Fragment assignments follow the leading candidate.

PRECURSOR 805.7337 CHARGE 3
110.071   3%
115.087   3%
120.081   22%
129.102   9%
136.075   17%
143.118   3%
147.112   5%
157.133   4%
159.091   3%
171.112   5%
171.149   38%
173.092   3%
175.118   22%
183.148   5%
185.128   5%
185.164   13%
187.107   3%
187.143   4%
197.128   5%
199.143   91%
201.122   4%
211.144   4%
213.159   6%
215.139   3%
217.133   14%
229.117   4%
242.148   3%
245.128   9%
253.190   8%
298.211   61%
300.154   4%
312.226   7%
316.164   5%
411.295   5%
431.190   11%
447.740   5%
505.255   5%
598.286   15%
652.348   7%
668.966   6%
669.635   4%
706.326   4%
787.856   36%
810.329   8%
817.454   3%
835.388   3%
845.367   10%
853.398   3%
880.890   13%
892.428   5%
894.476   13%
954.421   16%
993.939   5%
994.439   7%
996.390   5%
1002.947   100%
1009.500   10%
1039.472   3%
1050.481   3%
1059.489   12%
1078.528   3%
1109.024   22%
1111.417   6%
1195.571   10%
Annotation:
y1 +R	175.12
y5	652.35
y7 +IE	894.48
y7^2+	447.74
y8 +D	1009.50
y8^2+	505.26
y10 +AD	1195.57
y10^2+	598.29
y12^2+ +TD	706.33
y13^2+ +Y	787.86
y14^2+ +D	845.37
y15^2+ +A	880.89
y16^2+ +F	954.42
y17^2+ +P	1002.95
y18^2+ +L	1059.49
y19^2+ +V	1109.02
b2 +VV	199.14
b3 +V	298.21
b4 +L	411.30
y17-18^2+	993.94
y17-17^2+	994.44
y18-18^2+	1050.48
a2	171.15
internal LP-28	183.15
internal VL-28	185.16
internal DI-28	201.12
internal LP	211.14
internal VL	213.16
internal PF-28	217.13
internal DI	229.12
internal PF	245.13
internal VVL	312.23
internal PFA	316.16
internal PFAD	431.19
imm(F)	120.08
imm(Y)	136.08
Matches:
* VVVLPFADYTDADDIESAYRR (0.99)
Molecular formula: C108H163N27O36
Bonds covered: 13 of 20
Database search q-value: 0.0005
Residues the ladder does not order: T10-D11, A12-D13, I15-E16, S17-R20

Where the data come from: Sample conditions: organism: Homo sapiens; material: ancient dental calculus; protein fraction: insoluble (GuHCl). The proteins were cleaved with trypsin.